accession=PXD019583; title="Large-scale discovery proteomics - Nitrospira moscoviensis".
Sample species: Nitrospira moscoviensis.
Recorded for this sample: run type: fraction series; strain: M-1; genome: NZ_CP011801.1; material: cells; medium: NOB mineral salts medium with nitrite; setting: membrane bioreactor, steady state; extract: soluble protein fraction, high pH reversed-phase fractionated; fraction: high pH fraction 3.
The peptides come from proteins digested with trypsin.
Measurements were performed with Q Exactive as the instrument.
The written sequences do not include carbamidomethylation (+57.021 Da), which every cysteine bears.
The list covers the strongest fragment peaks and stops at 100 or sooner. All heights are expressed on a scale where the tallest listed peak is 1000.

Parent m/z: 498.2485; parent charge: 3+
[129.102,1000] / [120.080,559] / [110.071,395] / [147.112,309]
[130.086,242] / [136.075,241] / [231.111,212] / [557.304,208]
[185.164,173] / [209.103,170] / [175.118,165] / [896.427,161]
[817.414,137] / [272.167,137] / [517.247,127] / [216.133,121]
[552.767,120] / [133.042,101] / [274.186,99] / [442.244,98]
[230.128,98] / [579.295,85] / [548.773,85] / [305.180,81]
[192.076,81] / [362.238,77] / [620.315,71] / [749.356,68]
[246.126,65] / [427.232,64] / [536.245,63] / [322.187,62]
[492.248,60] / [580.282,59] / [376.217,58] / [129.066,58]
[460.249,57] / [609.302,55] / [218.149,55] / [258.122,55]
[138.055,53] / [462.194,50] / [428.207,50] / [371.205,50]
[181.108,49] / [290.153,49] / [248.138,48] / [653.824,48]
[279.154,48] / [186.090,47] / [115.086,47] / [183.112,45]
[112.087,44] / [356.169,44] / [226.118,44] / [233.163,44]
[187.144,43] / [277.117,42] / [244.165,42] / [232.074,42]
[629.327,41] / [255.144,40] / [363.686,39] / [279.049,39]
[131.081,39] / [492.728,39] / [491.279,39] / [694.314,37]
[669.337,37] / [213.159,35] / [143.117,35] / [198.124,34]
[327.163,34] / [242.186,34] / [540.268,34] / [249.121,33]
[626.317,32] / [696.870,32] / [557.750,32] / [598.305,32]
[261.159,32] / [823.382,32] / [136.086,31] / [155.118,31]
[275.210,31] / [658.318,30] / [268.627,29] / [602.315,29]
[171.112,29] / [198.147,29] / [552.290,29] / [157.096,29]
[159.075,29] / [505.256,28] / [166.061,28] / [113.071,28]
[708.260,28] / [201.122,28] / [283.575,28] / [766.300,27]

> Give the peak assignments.
147.112 is y1, 275.210 is y2, 362.238 is y3, 491.279 is y4, 620.315 is y5, 749.356 is y6, 896.427 is y7, 517.247 is y8++, 552.767 is y9++, 609.302 is y10++, 460.249 is b4, 129.102 is y1-H2O, 130.086 is y1-NH3, 602.315 is y5-H2O, 258.122 is b2-H2O, 371.205 is b3-H2O, 442.244 is b4-H2O, 579.295 is b5-H2O, 580.282 is b5-NH3, 290.153 is b5-H2O++, 363.686 is b6-H2O++, 428.207 is b7-H2O++, 492.728 is b8-H2O++, 557.750 is b9-NH3++, 248.138 is a2, 492.248 is precursor-H2O+++, 322.187 is int IAH, 356.169 is int AHF, 110.071 is imm. H, 120.080 is imm. F

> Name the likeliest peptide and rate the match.
QFIAHFEEESKK
Confidence: 0.99

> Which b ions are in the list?
b4.

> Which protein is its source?
GMP synthase [glutamine-hydrolyzing] (guaA, A0A0K2GB03), residues 308 to 319.

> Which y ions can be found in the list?
y1, y2, y3, y4, y5, y6, y7, y8, y9 and y10.

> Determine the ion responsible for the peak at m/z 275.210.
m/z 275.210 is y2: the last 2 residues (KK), charge 1+.